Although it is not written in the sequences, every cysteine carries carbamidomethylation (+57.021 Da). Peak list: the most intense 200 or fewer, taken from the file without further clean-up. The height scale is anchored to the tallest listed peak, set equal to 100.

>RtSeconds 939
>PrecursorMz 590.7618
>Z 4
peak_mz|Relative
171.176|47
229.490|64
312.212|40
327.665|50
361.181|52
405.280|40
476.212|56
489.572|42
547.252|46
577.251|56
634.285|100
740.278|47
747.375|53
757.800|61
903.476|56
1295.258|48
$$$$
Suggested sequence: GTSHMDSSSNQTSHGVISADEGR [strong]
Formula: C91H146N32O40S; Calculated monoisotopic mass: 2359.0095 Da; Mass error: +3.6 ppm; Intensity explained: 49%; Bond coverage: 7 of 22; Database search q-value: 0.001; Measured neutral mass: 2359.018 Da; Residues whose order the peaks leave open: G1-H14, E21-R23
Assignments:
mz,ion
361.181,y3
476.212,y4
547.252,y5
634.285,y6
747.375,y7
757.800,b15^2
903.476,y9

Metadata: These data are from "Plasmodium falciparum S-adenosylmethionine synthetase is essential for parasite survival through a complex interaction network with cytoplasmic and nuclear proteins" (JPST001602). The sample: organism: Plasmodium falciparum; strain: NF54; extract: streptavidin pull-down of biotinylated proteins; method: nanoLC-MS/MS Orbitrap Exploris 480 DDA positive mode. Protein digestion was performed with trypsin. Peptide fragmentation: HCD.